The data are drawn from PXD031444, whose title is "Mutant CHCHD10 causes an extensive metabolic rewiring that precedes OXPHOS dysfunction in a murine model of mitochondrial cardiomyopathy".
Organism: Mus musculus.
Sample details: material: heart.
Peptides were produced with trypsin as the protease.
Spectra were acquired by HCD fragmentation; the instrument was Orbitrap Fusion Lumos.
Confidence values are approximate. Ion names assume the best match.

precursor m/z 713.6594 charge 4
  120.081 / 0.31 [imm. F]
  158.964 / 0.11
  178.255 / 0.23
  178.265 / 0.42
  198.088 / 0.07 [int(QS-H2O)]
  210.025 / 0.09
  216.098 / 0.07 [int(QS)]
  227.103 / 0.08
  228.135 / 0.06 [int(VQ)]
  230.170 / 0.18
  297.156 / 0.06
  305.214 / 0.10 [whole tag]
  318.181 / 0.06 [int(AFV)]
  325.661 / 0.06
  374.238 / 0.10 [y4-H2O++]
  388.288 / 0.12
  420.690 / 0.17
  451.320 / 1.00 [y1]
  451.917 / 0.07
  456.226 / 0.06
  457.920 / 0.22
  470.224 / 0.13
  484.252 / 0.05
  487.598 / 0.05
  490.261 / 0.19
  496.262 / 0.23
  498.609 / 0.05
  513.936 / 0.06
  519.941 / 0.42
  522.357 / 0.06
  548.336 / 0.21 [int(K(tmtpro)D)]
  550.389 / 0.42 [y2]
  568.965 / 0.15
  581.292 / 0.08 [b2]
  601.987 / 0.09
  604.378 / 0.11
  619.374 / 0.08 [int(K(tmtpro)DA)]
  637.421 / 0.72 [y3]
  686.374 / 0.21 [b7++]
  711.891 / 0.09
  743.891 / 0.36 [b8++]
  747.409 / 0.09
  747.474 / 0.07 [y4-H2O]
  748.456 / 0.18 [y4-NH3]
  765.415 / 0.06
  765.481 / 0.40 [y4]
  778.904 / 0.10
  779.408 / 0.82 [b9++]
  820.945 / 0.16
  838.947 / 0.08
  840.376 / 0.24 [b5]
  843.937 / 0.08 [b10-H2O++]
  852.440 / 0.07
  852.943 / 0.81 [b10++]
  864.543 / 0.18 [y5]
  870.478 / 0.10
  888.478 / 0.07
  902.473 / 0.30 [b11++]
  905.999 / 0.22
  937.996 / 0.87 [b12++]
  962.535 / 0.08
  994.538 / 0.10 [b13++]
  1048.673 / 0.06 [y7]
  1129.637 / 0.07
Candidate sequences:
1. (tmtpro)-EM(ox)SGDVK(tmtpro)DAFVAIVQSVK(tmtpro) (0.99)
Modified residues: a TMTpro tag on the N-terminus, oxidation on M2, a TMTpro tag on K7 and a TMTpro tag on K18
Molecular formula: C108[13C]21H214N24[15N]6O38S
Calculated monoisotopic mass: 2850.5983 Da
Precursor mass error: +3.6 ppm
Bond coverage: 13 of 17
From protein: Annexin A6 (Anxa6, P14824)
Species: Mus musculus
Observed mass: 2850.608 Da
Order not fixed by the main ion series: E1-M2, S3-D5, V6-K7